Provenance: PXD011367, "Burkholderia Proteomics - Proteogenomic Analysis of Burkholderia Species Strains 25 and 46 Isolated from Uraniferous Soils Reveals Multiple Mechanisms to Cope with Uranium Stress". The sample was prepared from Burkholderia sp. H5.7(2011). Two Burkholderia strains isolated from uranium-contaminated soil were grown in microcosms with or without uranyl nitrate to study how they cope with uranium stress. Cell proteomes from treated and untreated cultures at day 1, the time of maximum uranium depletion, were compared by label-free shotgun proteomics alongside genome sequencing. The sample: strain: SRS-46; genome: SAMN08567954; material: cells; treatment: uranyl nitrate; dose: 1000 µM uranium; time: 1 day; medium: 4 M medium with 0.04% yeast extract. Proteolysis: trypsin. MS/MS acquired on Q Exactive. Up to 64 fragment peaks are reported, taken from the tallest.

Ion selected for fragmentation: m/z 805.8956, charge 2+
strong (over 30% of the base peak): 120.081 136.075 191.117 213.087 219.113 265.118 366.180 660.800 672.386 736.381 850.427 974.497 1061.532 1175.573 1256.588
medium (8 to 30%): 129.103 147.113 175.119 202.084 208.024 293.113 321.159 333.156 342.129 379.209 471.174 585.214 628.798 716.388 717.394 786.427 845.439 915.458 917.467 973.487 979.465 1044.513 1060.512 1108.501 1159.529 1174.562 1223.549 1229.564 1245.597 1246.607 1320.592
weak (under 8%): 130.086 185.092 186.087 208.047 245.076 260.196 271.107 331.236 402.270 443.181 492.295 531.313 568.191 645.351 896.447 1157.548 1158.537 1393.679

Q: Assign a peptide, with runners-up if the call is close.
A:
* AFFANSGAEANEAALK 0.99

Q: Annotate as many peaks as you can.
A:
immonium F 120.08
y1-H2O 129.10
y1-NH3 130.09
y1 147.11
a2 191.12
b2 219.11
y2 260.20
y3 331.24
internal-FAN 333.16
b3 366.18
y4 402.27
y5 531.31
y6 645.35
y7 716.39
y8 845.44
y10 973.49
y11 1060.51
y12-NH3 1157.55
y12 1174.56
y13 1245.60
Probably co-isolated: YEPDEENPM[+15.9949]LGFR/2 at m/z 806.85, with y1 175.12, b2 293.11, y3 379.21, y6 736.38, y7 850.43, y8 979.47, y9 1108.50, y11 1320.59